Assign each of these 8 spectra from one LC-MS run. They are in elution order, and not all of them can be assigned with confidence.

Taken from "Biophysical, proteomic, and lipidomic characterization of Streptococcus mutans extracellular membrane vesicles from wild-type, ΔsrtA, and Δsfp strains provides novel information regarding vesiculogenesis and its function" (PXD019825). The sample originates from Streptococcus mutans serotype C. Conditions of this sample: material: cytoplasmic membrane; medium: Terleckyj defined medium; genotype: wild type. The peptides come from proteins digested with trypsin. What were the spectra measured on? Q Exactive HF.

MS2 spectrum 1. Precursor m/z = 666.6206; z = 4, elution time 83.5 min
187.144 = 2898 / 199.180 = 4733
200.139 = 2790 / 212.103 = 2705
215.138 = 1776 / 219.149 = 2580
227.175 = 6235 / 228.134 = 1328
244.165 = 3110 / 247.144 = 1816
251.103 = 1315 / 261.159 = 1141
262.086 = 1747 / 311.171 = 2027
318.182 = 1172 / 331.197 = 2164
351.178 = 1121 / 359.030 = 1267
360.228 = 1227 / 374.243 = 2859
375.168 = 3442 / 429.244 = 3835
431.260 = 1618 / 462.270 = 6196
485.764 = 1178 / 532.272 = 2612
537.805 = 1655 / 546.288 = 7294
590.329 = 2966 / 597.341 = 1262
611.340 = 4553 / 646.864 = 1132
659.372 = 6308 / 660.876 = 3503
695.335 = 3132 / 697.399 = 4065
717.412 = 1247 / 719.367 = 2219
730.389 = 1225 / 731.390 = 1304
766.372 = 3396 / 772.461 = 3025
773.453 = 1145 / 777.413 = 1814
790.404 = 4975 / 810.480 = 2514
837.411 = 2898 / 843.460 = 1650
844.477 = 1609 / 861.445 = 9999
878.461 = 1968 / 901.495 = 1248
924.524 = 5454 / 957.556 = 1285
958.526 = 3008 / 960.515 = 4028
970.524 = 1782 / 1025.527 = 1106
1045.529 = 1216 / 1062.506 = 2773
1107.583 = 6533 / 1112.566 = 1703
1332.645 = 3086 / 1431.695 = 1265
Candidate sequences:
1. VNHLKNPSALFVIANSGELLSQSPK | 0.99
Monoisotopic mass: 2662.4442 Da
Cleavages seen: 12 of 24
Neutral mass: 2662.453 Da
Peak assignments:
187.144 = 2898 ? / 199.180 = 4733 ?
200.139 = 2790 ? / 212.103 = 2705 ?
215.138 = 1776 ? / 219.149 = 2580 ?
227.175 = 6235 ? / 228.134 = 1328 ?
244.165 = 3110 y(2)+ / 247.144 = 1816 ?
251.103 = 1315 ? / 261.159 = 1141 ?
262.086 = 1747 ? / 311.171 = 2027 ?
318.182 = 1172 ? / 331.197 = 2164 y(3)+
351.178 = 1121 b(3)+ / 359.030 = 1267 ?
360.228 = 1227 LFV internal / 374.243 = 2859 ?
375.168 = 3442 ? / 429.244 = 3835 ?
431.260 = 1618 ? / 462.270 = 6196 ?
485.764 = 1178 ? / 532.272 = 2612 ?
537.805 = 1655 b(10)++ / 546.288 = 7294 y(5)+
590.329 = 2966 ? / 597.341 = 1262 ?
611.340 = 4553 b(11)++ / 646.864 = 1132 ?
659.372 = 6308 y(6)+ / 660.876 = 3503 b(12)++
695.335 = 3132 ? / 697.399 = 4065 ?
717.412 = 1247 b(13)++ / 719.367 = 2219 ?
730.389 = 1225 ? / 731.390 = 1304 ?
766.372 = 3396 ? / 772.461 = 3025 y(7)+
773.453 = 1145 ? / 777.413 = 1814 ?
790.404 = 4975 ? / 810.480 = 2514 ?
837.411 = 2898 ? / 843.460 = 1650 y(16)-NH3++
844.477 = 1609 ? / 861.445 = 9999 ?
878.461 = 1968 ? / 901.495 = 1248 y(8)+
924.524 = 5454 ? / 957.556 = 1285 ?
958.526 = 3008 y(9)+ / 960.515 = 4028 ?
970.524 = 1782 y(19)-H2O++ / 1025.527 = 1106 ?
1045.529 = 1216 ? / 1062.506 = 2773 ?
1107.583 = 6533 ? / 1112.566 = 1703 ?
1332.645 = 3086 ? / 1431.695 = 1265 ?
Apparently also in the isolation window: IGYNLELSGDVAAYGQAEK, charge 3, m/z 666.67; its peaks: y(5)+ at 532.27, y(6)+ at 695.34, y(7)+ at 766.37, y(8)+ at 837.41, b(10)+ at 1062.51

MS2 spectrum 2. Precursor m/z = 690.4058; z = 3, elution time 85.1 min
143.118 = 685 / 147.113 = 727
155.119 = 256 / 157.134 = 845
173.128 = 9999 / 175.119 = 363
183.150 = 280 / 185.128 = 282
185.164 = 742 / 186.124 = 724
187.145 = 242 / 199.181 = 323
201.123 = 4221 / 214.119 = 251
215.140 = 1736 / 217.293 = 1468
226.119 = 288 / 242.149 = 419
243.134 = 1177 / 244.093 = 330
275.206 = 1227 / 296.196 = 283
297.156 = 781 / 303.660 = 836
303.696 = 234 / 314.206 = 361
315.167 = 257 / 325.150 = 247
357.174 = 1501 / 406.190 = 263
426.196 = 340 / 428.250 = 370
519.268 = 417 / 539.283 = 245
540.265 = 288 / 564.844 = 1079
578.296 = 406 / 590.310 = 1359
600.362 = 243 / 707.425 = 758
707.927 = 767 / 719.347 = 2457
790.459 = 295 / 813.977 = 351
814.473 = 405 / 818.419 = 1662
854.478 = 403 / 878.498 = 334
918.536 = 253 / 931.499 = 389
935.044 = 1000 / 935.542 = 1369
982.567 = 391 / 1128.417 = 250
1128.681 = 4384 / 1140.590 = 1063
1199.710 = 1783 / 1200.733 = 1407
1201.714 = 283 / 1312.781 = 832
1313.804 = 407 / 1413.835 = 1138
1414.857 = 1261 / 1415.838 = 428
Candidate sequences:
1. TVLENVTLAPIKVLGMDKK | 0.99
Monoisotopic mass: 2068.1966 Da
Cleavages seen: 12 of 18
Neutral mass: 2068.196 Da
Peak assignments:
143.118 = 685 ? / 147.113 = 727 y(1)+
155.119 = 256 ? / 157.134 = 845 LA-CO internal
173.128 = 9999 a(2)+ / 175.119 = 363 ?
183.150 = 280 ? / 185.128 = 282 LA internal
185.164 = 742 ? / 186.124 = 724 NV-CO internal
187.145 = 242 TL-CO internal / 199.181 = 323 ?
201.123 = 4221 b(2)+ / 214.119 = 251 NV internal
215.140 = 1736 TL internal / 217.293 = 1468 ?
226.119 = 288 ? / 242.149 = 419 ?
243.134 = 1177 LE internal / 244.093 = 330 EN internal
275.206 = 1227 y(2)+ / 296.196 = 283 b(3)-H2O+
297.156 = 781 NVT-H2O internal / 303.660 = 836 ?
303.696 = 234 ? / 314.206 = 361 b(3)+
315.167 = 257 NVT internal / 325.150 = 247 ?
357.174 = 1501 LEN internal / 406.190 = 263 ?
426.196 = 340 ? / 428.250 = 370 NVTL internal
519.268 = 417 ? / 539.283 = 245 b(5)-H2O+
540.265 = 288 b(5)-NH3+ / 564.844 = 1079 y(10)++
578.296 = 406 y(5)+ / 590.310 = 1359 ?
600.362 = 243 y(11)++ / 707.425 = 758 y(13)++
707.927 = 767 y(13)++ isotope / 719.347 = 2457 ?
790.459 = 295 y(7)+ / 813.977 = 351 y(15)++
814.473 = 405 y(15)++ isotope / 818.419 = 1662 ?
854.478 = 403 ? / 878.498 = 334 y(16)++
918.536 = 253 y(8)+ / 931.499 = 389 ?
935.044 = 1000 y(17)++ / 935.542 = 1369 y(17)++ isotope
982.567 = 391 ? / 1128.417 = 250 ?
1128.681 = 4384 y(10)+ / 1140.590 = 1063 ?
1199.710 = 1783 y(11)+ / 1200.733 = 1407 ?
1201.714 = 283 ? / 1312.781 = 832 y(12)+
1313.804 = 407 ? / 1413.835 = 1138 y(13)+
1414.857 = 1261 ? / 1415.838 = 428 ?

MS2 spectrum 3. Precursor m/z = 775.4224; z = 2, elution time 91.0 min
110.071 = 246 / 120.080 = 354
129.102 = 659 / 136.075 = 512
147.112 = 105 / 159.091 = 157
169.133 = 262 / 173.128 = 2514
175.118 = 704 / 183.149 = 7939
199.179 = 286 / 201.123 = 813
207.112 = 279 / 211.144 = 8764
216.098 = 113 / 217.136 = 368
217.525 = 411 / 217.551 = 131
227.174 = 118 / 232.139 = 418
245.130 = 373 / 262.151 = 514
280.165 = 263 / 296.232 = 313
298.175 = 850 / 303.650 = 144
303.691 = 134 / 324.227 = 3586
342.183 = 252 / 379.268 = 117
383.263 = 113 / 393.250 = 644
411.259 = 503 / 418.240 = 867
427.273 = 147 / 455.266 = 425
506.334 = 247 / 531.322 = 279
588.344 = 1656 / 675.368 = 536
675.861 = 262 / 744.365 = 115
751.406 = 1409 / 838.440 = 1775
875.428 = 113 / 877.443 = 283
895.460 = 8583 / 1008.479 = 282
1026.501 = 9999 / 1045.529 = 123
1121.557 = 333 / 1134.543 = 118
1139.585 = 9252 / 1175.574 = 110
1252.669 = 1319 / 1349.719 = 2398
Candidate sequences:
1. SIPIIMGSYGIGVSR | 0.99
Monoisotopic mass: 1548.8334 Da
Cleavages seen: 12 of 14
Neutral mass: 1548.830 Da
Peak assignments:
110.071 = 246 ? / 120.080 = 354 ?
129.102 = 659 ? / 136.075 = 512 imm. Y
147.112 = 105 ? / 159.091 = 157 ?
169.133 = 262 ? / 173.128 = 2514 a(2)+
175.118 = 704 y(1)+ / 183.149 = 7939 IP-CO internal
199.179 = 286 II-CO internal / 201.123 = 813 b(2)+
207.112 = 279 ? / 211.144 = 8764 IP internal
216.098 = 113 ? / 217.136 = 368 IM-CO internal
217.525 = 411 ? / 217.551 = 131 ?
227.174 = 118 II internal / 232.139 = 418 ?
245.130 = 373 IM internal / 262.151 = 514 y(2)+
280.165 = 263 b(3)-H2O+ / 296.232 = 313 ?
298.175 = 850 b(3)+ / 303.650 = 144 ?
303.691 = 134 ? / 324.227 = 3586 IPI internal
342.183 = 252 ? / 379.268 = 117 ?
383.263 = 113 a(4)+ / 393.250 = 644 b(4)-H2O+
411.259 = 503 b(4)+ / 418.240 = 867 y(4)+
427.273 = 147 ? / 455.266 = 425 PIIM internal
506.334 = 247 b(5)-H2O+ / 531.322 = 279 y(5)+
588.344 = 1656 y(6)+ / 675.368 = 536 y(13)++
675.861 = 262 ? / 744.365 = 115 ?
751.406 = 1409 y(7)+ / 838.440 = 1775 y(8)+
875.428 = 113 ? / 877.443 = 283 y(9)-H2O+
895.460 = 8583 y(9)+ / 1008.479 = 282 ?
1026.501 = 9999 y(10)+ / 1045.529 = 123 ?
1121.557 = 333 ? / 1134.543 = 118 ?
1139.585 = 9252 y(11)+ / 1175.574 = 110 ?
1252.669 = 1319 y(12)+ / 1349.719 = 2398 y(13)+

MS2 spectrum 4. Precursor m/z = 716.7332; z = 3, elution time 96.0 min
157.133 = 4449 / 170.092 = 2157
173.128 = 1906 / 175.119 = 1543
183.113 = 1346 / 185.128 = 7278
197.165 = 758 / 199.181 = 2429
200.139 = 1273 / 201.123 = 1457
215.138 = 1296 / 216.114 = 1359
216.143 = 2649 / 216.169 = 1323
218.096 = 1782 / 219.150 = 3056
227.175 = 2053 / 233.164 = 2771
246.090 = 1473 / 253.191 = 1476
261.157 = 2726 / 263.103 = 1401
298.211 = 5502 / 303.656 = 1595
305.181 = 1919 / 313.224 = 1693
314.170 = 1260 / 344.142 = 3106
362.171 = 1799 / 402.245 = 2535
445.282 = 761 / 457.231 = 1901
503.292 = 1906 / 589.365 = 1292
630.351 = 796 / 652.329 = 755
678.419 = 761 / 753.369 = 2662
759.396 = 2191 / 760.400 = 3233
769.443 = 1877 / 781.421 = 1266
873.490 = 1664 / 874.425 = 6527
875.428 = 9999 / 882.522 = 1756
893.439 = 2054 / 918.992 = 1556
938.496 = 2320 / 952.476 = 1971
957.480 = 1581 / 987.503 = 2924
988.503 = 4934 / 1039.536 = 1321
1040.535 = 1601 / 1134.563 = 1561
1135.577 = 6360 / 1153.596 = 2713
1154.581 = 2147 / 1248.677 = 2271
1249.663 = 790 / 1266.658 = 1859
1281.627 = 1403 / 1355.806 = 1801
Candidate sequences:
1. KAILIDDILNTGKTFAESAK | 0.99
Monoisotopic mass: 2147.1838 Da
Cleavages seen: 10 of 19
Neutral mass: 2147.178 Da
Peak assignments:
157.133 = 4449 ? / 170.092 = 2157 ?
173.128 = 1906 ? / 175.119 = 1543 ?
183.113 = 1346 b(2)-NH3+ / 185.128 = 7278 ?
197.165 = 758 ? / 199.181 = 2429 ?
200.139 = 1273 b(2)+ / 201.123 = 1457 y(2)-NH3+
215.138 = 1296 ? / 216.114 = 1359 ?
216.143 = 2649 ? / 216.169 = 1323 ?
218.096 = 1782 ? / 219.150 = 3056 ?
227.175 = 2053 ? / 233.164 = 2771 ?
246.090 = 1473 ? / 253.191 = 1476 ?
261.157 = 2726 ? / 263.103 = 1401 ?
298.211 = 5502 AIL internal / 303.656 = 1595 ?
305.181 = 1919 y(3)+ / 313.224 = 1693 b(3)+
314.170 = 1260 ? / 344.142 = 3106 IDD internal
362.171 = 1799 ? / 402.245 = 2535 ?
445.282 = 761 ? / 457.231 = 1901 LIDD internal
503.292 = 1906 ? / 589.365 = 1292 ?
630.351 = 796 ? / 652.329 = 755 y(6)+
678.419 = 761 ? / 753.369 = 2662 y(7)+
759.396 = 2191 ? / 760.400 = 3233 ?
769.443 = 1877 b(7)+ / 781.421 = 1266 ?
873.490 = 1664 ? / 874.425 = 6527 ?
875.428 = 9999 ? / 882.522 = 1756 b(8)+
893.439 = 2054 ? / 918.992 = 1556 ?
938.496 = 2320 y(9)+ / 952.476 = 1971 ?
957.480 = 1581 ? / 987.503 = 2924 ?
988.503 = 4934 ? / 1039.536 = 1321 y(10)+
1040.535 = 1601 y(10)+ isotope / 1134.563 = 1561 ?
1135.577 = 6360 y(11)-H2O+ / 1153.596 = 2713 y(11)+
1154.581 = 2147 ? / 1248.677 = 2271 y(12)-H2O+
1249.663 = 790 y(12)-NH3+ / 1266.658 = 1859 y(12)+
1281.627 = 1403 ? / 1355.806 = 1801 ?

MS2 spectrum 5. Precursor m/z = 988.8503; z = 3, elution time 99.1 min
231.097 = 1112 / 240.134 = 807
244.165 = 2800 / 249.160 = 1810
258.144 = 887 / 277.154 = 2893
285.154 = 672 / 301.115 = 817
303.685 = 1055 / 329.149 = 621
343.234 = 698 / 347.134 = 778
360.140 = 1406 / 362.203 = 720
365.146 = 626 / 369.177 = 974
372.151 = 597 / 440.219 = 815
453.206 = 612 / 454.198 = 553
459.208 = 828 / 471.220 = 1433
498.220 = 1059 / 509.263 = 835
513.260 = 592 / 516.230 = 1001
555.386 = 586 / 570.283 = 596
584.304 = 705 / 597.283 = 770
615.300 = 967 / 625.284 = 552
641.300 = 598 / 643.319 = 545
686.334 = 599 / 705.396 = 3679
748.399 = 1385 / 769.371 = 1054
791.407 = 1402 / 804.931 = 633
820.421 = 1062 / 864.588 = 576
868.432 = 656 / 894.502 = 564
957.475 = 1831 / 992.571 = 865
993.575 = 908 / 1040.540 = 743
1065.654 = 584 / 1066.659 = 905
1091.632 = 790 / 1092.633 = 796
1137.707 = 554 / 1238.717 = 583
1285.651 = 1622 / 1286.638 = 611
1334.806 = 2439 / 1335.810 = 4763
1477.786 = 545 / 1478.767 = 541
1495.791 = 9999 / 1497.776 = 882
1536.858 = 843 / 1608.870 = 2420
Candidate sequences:
1. GVTEEVATVADGQVLPITQVHDPVFSQK | 0.90
Monoisotopic mass: 2963.5240 Da
Cleavages seen: 12 of 27
Neutral mass: 2963.529 Da
Peak assignments:
231.097 = 1112 TE internal / 240.134 = 807 b(3)-H2O+
244.165 = 2800 ? / 249.160 = 1810 ?
258.144 = 887 b(3)+ / 277.154 = 2893 ?
285.154 = 672 GQV internal / 301.115 = 817 DGQ internal
303.685 = 1055 ? / 329.149 = 621 ?
343.234 = 698 ? / 347.134 = 778 ?
360.140 = 1406 TEE internal / 362.203 = 720 y(3)+
365.146 = 626 ? / 369.177 = 974 b(4)-H2O+
372.151 = 597 ADGQ internal / 440.219 = 815 ?
453.206 = 612 ? / 454.198 = 553 ?
459.208 = 828 VTEE internal / 471.220 = 1433 ?
498.220 = 1059 b(5)-H2O+ / 509.263 = 835 y(4)+
513.260 = 592 ? / 516.230 = 1001 b(5)+
555.386 = 586 ? / 570.283 = 596 ?
584.304 = 705 y(10)-NH3++ / 597.283 = 770 b(6)-H2O+
615.300 = 967 b(6)+ / 625.284 = 552 ?
641.300 = 598 ? / 643.319 = 545 y(11)++
686.334 = 599 b(7)+ / 705.396 = 3679 y(6)+
748.399 = 1385 y(13)++ / 769.371 = 1054 b(8)-H2O+
791.407 = 1402 ? / 804.931 = 633 y(14)++
820.421 = 1062 y(7)+ / 864.588 = 576 ?
868.432 = 656 b(9)-H2O+ / 894.502 = 564 ?
957.475 = 1831 b(10)+ / 992.571 = 865 ?
993.575 = 908 ? / 1040.540 = 743 ?
1065.654 = 584 ? / 1066.659 = 905 ?
1091.632 = 790 ? / 1092.633 = 796 ?
1137.707 = 554 ? / 1238.717 = 583 ?
1285.651 = 1622 y(11)+ / 1286.638 = 611 ?
1334.806 = 2439 ? / 1335.810 = 4763 ?
1477.786 = 545 y(13)-H2O+ / 1478.767 = 541 y(13)-NH3+
1495.791 = 9999 y(13)+ / 1497.776 = 882 ?
1536.858 = 843 ? / 1608.870 = 2420 y(14)+
Apparently also in the isolation window: YLYSNPTASNPLVLVVPK, charge 2, m/z 988.05; its peaks: y(2)+ at 244.17, b(2)+ at 277.15, y(3)+ at 343.23, b(3)+ at 440.22, y(5)+ at 555.39, y(8)+ at 864.59, y(13)+ at 1334.81

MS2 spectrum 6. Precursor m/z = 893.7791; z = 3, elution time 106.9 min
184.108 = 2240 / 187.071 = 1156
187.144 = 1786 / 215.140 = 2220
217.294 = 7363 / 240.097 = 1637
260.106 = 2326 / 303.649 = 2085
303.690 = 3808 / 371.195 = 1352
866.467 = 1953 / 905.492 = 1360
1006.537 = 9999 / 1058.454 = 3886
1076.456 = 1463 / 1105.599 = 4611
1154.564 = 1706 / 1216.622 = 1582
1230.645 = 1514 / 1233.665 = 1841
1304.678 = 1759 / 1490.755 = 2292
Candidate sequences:
1. QMIEQLSDMIDAAQVTTDDTVKVK | 0.90
Monoisotopic mass: 2678.3143 Da
Cleavages seen: 7 of 23
Neutral mass: 2678.315 Da
Peak assignments:
184.108 = 2240 ? / 187.071 = 1156 DA internal
187.144 = 1786 ? / 215.140 = 2220 ?
217.294 = 7363 ? / 240.097 = 1637 ?
260.106 = 2326 b(2)+ / 303.649 = 2085 ?
303.690 = 3808 ? / 371.195 = 1352 ?
866.467 = 1953 ? / 905.492 = 1360 y(8)+
1006.537 = 9999 y(9)+ / 1058.454 = 3886 b(9)-H2O+
1076.456 = 1463 b(9)+ / 1105.599 = 4611 y(10)+
1154.564 = 1706 ? / 1216.622 = 1582 y(11)-NH3+
1230.645 = 1514 ? / 1233.665 = 1841 y(11)+
1304.678 = 1759 ? / 1490.755 = 2292 y(14)+

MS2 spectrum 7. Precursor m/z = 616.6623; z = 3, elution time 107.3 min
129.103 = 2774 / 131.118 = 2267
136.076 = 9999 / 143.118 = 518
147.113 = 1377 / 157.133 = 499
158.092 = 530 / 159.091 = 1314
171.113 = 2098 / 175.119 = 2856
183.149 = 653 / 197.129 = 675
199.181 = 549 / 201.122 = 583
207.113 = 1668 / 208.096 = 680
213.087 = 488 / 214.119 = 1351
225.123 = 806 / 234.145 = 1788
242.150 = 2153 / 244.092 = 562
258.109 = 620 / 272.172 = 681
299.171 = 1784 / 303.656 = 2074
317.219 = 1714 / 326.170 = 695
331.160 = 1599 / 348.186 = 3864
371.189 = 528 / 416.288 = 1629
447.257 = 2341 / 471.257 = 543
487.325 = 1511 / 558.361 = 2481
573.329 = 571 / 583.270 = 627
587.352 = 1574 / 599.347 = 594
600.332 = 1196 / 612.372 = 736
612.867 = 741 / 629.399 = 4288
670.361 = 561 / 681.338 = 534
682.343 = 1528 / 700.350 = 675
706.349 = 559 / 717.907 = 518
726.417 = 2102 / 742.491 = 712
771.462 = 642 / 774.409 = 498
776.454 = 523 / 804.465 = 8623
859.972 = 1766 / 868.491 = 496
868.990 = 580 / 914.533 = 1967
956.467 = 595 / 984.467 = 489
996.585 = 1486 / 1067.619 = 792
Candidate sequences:
1. QEIETVYAGDIAAAVGLK | 0.99
Monoisotopic mass: 1846.9676 Da
Cleavages seen: 10 of 17
Neutral mass: 1846.965 Da
Peak assignments:
129.103 = 2774 y(1)-H2O+ / 131.118 = 2267 ?
136.076 = 9999 imm. Y / 143.118 = 518 ?
147.113 = 1377 y(1)+ / 157.133 = 499 ?
158.092 = 530 ? / 159.091 = 1314 ?
171.113 = 2098 ? / 175.119 = 2856 ?
183.149 = 653 ? / 197.129 = 675 ?
199.181 = 549 ? / 201.122 = 583 ?
207.113 = 1668 ? / 208.096 = 680 ?
213.087 = 488 ? / 214.119 = 1351 AAA internal
225.123 = 806 ? / 234.145 = 1788 ?
242.150 = 2153 AAV internal / 244.092 = 562 AGD internal
258.109 = 620 b(2)+ / 272.172 = 681 ?
299.171 = 1784 AAVG internal / 303.656 = 2074 ?
317.219 = 1714 y(3)+ / 326.170 = 695 ?
331.160 = 1599 ? / 348.186 = 3864 ?
371.189 = 528 b(3)+ / 416.288 = 1629 y(4)+
447.257 = 2341 ? / 471.257 = 543 ?
487.325 = 1511 y(5)+ / 558.361 = 2481 y(6)+
573.329 = 571 ? / 583.270 = 627 b(5)-H2O+
587.352 = 1574 ? / 599.347 = 594 ?
600.332 = 1196 ? / 612.372 = 736 y(7)-NH3+
612.867 = 741 ? / 629.399 = 4288 y(7)+
670.361 = 561 ? / 681.338 = 534 ?
682.343 = 1528 b(6)-H2O+ / 700.350 = 675 b(6)+
706.349 = 559 ? / 717.907 = 518 ?
726.417 = 2102 ? / 742.491 = 712 ?
771.462 = 642 ? / 774.409 = 498 ?
776.454 = 523 ? / 804.465 = 8623 ?
859.972 = 1766 ? / 868.491 = 496 ?
868.990 = 580 ? / 914.533 = 1967 y(10)+
956.467 = 595 ? / 984.467 = 489 ?
996.585 = 1486 ? / 1067.619 = 792 ?

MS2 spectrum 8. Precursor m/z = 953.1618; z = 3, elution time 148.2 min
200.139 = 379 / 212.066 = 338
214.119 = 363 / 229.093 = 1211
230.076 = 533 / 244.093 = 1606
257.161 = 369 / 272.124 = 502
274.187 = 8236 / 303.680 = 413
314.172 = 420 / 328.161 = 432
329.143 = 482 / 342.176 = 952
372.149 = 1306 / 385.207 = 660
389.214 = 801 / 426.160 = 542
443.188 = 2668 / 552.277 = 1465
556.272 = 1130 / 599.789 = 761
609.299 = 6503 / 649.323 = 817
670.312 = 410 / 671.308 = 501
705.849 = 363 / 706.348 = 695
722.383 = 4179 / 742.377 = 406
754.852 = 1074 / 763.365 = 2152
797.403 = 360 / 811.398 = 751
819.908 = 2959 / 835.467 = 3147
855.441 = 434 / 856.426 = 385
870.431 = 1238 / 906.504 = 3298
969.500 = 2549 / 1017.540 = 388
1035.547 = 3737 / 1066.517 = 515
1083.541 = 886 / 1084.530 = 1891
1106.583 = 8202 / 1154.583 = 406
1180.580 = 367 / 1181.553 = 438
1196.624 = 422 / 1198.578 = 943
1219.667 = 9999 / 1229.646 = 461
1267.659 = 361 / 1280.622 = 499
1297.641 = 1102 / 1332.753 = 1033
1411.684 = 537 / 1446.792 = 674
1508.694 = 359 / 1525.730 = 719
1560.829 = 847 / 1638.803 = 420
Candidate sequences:
1. TITNGTYELIIDKVVAFNSPAYWNK | 0.30
2. SGLVESGDNIVIVAGVPVGSGGTNTM[Oxidation]RVR | 0.05
Different peptides fit this precursor.
Neutral mass: 2856.464 Da
Peak assignments for the leading candidate:
200.139 = 379 ? / 212.066 = 338 ?
214.119 = 363 ? / 229.093 = 1211 ?
230.076 = 533 ? / 244.093 = 1606 ?
257.161 = 369 ? / 272.124 = 502 ?
274.187 = 8236 ? / 303.680 = 413 ?
314.172 = 420 ? / 328.161 = 432 ?
329.143 = 482 ? / 342.176 = 952 ?
372.149 = 1306 ? / 385.207 = 660 ?
389.214 = 801 ? / 426.160 = 542 ?
443.188 = 2668 ? / 552.277 = 1465 ?
556.272 = 1130 ? / 599.789 = 761 ?
609.299 = 6503 ? / 649.323 = 817 ?
670.312 = 410 ? / 671.308 = 501 ?
705.849 = 363 ? / 706.348 = 695 ?
722.383 = 4179 ? / 742.377 = 406 ?
754.852 = 1074 ? / 763.365 = 2152 ?
797.403 = 360 ? / 811.398 = 751 y(14)-NH3++
819.908 = 2959 y(14)++ / 835.467 = 3147 ?
855.441 = 434 ? / 856.426 = 385 ?
870.431 = 1238 ? / 906.504 = 3298 ?
969.500 = 2549 ? / 1017.540 = 388 ?
1035.547 = 3737 ? / 1066.517 = 515 ?
1083.541 = 886 ? / 1084.530 = 1891 ?
1106.583 = 8202 b(10)+ / 1154.583 = 406 ?
1180.580 = 367 ? / 1181.553 = 438 ?
1196.624 = 422 ? / 1198.578 = 943 ?
1219.667 = 9999 b(11)+ / 1229.646 = 461 ?
1267.659 = 361 ? / 1280.622 = 499 ?
1297.641 = 1102 ? / 1332.753 = 1033 ?
1411.684 = 537 ? / 1446.792 = 674 ?
1508.694 = 359 ? / 1525.730 = 719 ?
1560.829 = 847 ? / 1638.803 = 420 y(14)+